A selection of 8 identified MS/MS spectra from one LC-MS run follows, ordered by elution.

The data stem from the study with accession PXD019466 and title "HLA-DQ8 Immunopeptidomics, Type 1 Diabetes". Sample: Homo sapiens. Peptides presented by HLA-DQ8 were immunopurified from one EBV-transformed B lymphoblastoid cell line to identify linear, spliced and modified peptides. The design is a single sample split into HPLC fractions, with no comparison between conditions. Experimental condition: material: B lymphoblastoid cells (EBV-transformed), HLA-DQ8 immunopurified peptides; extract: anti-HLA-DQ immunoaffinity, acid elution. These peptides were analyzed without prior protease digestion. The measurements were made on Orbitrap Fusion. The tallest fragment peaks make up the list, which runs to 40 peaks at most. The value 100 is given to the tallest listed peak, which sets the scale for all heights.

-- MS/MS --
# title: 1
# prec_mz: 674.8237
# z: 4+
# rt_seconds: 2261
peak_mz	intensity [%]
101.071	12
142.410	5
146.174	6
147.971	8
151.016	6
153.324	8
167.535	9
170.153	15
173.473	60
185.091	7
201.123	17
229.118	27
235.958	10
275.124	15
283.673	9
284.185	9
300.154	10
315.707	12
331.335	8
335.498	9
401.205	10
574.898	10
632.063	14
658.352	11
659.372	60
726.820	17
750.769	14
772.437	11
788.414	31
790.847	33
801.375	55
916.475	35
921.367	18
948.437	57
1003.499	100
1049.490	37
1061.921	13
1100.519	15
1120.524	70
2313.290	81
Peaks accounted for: 101.071: imm(Q); 275.124: b2; 659.372: y5; 726.820: b13^2+; 788.414: y6; 790.847: b14^2+; 916.475: y7; 921.367: b8; 1003.499: y8
Top hit: HHGDQM[+15.9949]AQKSQSTQISQELEELR
P(correct): 0.90
Stretches of unproven order: G3-Q8, K9-T13, L19-R23

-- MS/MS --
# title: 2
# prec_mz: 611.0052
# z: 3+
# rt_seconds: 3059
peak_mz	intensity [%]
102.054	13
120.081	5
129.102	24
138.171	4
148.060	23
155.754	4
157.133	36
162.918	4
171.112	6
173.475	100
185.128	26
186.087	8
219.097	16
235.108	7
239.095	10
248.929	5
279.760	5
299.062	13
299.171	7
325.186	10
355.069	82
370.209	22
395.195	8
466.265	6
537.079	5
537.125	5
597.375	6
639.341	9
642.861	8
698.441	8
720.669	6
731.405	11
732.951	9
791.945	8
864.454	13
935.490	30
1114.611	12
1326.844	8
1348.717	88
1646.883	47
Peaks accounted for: 102.054: imm(E); 129.102: y1-H2O; 157.133: a2; 171.112: int AV; 185.128: b2; 186.087: int AN; 299.171: int LAN; 370.209: b4; 395.195: y3; 466.265: b5-NH3; 639.341: y11^2+; 731.405: y13^2+; 864.454: y7; 935.490: y8; 1114.611: y10-CH4SO; 1348.717: y12; 1646.883: y15
Top hit: ALANIAVDKANLEIM[+15.9949]TK
P(correct): 0.90
Stretches of unproven order: A1-L2, A3-N4, V7-K9, N11-I14, M15-K17

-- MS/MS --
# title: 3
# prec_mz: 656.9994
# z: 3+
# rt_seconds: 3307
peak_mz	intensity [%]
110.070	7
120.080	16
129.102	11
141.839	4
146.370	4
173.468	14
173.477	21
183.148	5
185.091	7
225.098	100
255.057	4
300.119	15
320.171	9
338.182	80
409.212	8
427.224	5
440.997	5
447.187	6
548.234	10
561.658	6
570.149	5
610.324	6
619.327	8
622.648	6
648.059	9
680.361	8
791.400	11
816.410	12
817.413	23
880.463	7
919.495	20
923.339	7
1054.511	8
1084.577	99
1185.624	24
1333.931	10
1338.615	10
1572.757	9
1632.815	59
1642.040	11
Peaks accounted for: 110.070: imm(H); 120.080: imm(F); 185.091: int PS; 225.098: b2; 300.119: int PSD; 320.171: b3-H2O; 338.182: b3; 409.212: y3; 447.187: int PSDF; 548.234: int PSDFT; 680.361: y6; 816.410: y15^2+; 817.413: y7; 1084.577: y10; 1185.624: y11
Top hit: SHLPSDFTPAVHASLDKF
P(correct): 0.90
Stretches of unproven order: S1-H2, P4-F7, P9-V11, A13-L15, D16-F18

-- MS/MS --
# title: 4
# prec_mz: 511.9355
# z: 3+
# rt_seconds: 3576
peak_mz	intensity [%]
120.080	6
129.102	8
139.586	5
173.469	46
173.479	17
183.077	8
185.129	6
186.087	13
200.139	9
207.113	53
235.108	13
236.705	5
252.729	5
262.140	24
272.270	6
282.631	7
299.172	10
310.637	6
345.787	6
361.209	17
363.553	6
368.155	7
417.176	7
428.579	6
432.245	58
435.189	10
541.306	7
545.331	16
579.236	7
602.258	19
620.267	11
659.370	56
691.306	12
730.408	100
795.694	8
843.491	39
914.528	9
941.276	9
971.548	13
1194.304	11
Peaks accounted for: 120.080: imm(F); 129.102: y1-H2O; 185.129: int AL; 186.087: int QG; 207.113: a2; 235.108: b2; 262.140: y2; 299.172: int LAN; 361.209: y3; 417.176: b4-H2O; 432.245: y4; 435.189: b4; 541.306: y11-H2O^2+; 545.331: y5; 602.258: b6-H2O; 620.267: b6; 659.370: y6; 691.306: b7; 730.408: y7; 843.491: y8; 914.528: y9; 971.548: y10
Top hit: SFEAQGALANIAVDK
P(correct): 0.99
Stretches of unproven order: S1-F2, E3-A4, D14-K15

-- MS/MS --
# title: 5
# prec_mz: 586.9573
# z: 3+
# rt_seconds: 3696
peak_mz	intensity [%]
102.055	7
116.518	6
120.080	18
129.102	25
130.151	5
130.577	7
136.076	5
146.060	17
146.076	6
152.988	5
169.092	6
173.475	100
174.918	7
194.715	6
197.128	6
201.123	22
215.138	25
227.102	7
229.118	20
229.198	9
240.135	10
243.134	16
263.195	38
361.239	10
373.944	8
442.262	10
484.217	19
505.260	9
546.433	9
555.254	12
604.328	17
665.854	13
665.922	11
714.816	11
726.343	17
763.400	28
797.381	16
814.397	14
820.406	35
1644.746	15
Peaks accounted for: 102.055: y1-H2O; 215.138: a2; 243.134: b2; 484.217: int PEWA; 505.260: y4; 555.254: int PEWAA; 604.328: y5; 726.343: b6; 797.381: b7; 820.406: y7
Top hit: LEPEWAAAASEVKEQT
P(correct): 0.90
Stretches of unproven order: L1-E2, P3-A6, S10-E11, K13-T16

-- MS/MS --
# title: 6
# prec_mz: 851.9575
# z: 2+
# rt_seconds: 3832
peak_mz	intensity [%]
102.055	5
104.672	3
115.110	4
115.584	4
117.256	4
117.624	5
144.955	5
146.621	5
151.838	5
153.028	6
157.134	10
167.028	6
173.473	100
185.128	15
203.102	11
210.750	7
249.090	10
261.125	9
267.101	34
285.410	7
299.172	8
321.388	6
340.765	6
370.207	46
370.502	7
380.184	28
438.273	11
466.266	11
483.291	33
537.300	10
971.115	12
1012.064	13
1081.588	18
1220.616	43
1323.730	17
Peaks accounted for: 102.055: y1-H2O; 157.134: a2; 185.128: b2; 203.102: y2-CH4SO; 249.090: y2-H2O; 261.125: int IM[+15.9949]; 267.101: y2; 299.172: int LAN; 370.207: b4; 380.184: y3; 466.266: b5-NH3; 483.291: b5; 537.300: b6-NH3; 1081.588: b11; 1220.616: y11; 1323.730: b13
Top hit: ALANIAVDKANLEIM[+15.9949]T
P(correct): 0.90
Stretches of unproven order: A1-L2, A3-N4, A6-N11, L12-E13, M15-T16

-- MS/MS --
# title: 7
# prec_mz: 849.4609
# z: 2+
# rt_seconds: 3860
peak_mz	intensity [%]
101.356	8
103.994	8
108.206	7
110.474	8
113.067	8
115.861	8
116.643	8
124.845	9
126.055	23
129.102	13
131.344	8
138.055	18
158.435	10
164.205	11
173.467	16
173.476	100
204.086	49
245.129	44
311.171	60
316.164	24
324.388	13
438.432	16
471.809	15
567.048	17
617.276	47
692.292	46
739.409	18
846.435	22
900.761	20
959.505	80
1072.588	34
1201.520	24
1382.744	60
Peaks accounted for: 245.129: b2; 311.171: int PNV; 316.164: b3; 617.276: y6; 739.409: b7; 846.435: y8; 959.505: y9; 1072.588: y10; 1382.744: y13
Top hit: FPAPNVILTKPEVSEG
P(correct): 0.90
Stretches of unproven order: F1-P2, P4-V6, T9-K10, P11-G16

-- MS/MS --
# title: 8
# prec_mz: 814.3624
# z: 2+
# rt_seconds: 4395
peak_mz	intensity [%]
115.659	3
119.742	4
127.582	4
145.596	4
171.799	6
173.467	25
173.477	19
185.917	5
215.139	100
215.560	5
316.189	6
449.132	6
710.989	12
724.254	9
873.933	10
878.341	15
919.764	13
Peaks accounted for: 215.139: y2; 316.189: y3; 449.132: b4; 724.254: b6; 878.341: b8-H2O
Top hit: ADM[+15.9949]DQFTASISETPV
P(correct): 0.90
Stretches of unproven order: A1-D4, Q5-F6, T7-E12, P14-V15